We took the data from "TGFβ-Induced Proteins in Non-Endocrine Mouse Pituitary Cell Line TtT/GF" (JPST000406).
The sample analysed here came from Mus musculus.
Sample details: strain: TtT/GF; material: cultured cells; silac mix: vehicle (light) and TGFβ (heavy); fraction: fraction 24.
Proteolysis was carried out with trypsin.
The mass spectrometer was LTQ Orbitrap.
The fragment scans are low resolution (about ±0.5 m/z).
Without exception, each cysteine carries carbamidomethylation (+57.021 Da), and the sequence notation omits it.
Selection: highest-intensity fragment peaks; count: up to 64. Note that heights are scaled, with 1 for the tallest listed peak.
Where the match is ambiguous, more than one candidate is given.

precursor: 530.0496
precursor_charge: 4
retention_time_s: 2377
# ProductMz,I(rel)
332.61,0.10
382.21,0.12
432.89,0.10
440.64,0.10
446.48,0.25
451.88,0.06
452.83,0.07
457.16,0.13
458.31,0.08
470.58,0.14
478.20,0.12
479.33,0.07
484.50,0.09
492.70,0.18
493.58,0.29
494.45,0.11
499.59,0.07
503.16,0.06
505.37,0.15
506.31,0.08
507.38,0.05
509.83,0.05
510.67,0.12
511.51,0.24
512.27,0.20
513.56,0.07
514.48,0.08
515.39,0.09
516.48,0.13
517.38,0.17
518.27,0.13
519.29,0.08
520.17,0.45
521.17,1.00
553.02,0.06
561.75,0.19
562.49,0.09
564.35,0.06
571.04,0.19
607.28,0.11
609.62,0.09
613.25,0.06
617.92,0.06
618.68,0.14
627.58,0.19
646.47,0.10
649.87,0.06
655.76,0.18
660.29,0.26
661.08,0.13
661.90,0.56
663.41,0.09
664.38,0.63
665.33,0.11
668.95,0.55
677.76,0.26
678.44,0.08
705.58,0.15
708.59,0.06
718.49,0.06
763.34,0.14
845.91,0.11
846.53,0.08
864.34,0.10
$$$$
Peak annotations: 478.20 y4 | 607.28 y5 | 664.38 y6 | 763.34 y7 | 864.34 y8 | 705.58 y13(2+) | 845.91 y16(2+) | 661.90 y19(3+) | 708.59 b7 | 520.17 b10(2+) | 571.04 b11(2+) | 627.58 b12(2+) | 668.95 b13-H2O(2+) | 665.33 y6 M+1
ID: K[Label:13C(6)]GTK[Label:13C(6)]PPSPYATITVGETSHK[Label:13C(6)]
Confidence: very high
Runners-up: -
Modified residues: a heavy SILAC label on K1, a heavy SILAC label on K4 and a heavy SILAC label on K20
Chemical formula: C75[13C]18H151N25O30
Theoretical neutral mass: 2116.1663 Da
Share of listed intensity explained: 34%
Source protein: Extended synaptotagmin-1 (Esyt1, Q3U7R1)